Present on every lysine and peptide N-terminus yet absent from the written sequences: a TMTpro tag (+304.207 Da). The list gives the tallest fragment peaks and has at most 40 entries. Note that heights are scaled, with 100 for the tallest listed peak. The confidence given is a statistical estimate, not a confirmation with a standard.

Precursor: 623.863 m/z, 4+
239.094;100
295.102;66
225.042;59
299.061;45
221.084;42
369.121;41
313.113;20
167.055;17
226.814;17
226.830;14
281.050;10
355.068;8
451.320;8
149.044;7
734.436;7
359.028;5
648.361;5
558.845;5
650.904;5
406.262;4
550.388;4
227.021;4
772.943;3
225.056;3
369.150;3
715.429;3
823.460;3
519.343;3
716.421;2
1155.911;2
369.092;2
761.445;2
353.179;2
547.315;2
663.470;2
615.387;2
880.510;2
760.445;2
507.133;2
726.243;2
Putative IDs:
- TISQLTDEAINALKNPR (confidence 90%)
Mods: only the fixed ones
Molecular formula: C96[13C]14H188N26[15N]4O34
Share of listed intensity explained: 7%
Bonds covered: 9 of 16
Protein match: Uncharacterized protein (Bd0790, Q6MPQ7)
Residues: 98-114
Organism: Bdellovibrio bacteriovorus
Fragment assignments:
| m/z | ion |
|---|---|
| 558.845 | y7++ |
| 615.387 | y8++ |
| 650.904 | y9++ |
| 715.429 | y10++ |
| 772.943 | y11++ |
| 823.460 | y12++ |
| 406.262 | b1 |
| 519.343 | b2 |
| 734.436 | b4 |
| 716.421 | b4-H2O |

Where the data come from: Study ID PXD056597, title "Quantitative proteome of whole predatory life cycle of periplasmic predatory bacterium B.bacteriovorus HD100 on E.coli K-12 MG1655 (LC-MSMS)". Sample origin: Bdellovibrio bacteriovorus HD100. Sample details: strain: HD100 and K-12 MG1655; material: cell pellet; genotype: wild type; medium: Ca/HEPES buffer. The protease here was trypsin. Source instrument: Orbitrap Fusion Lumos.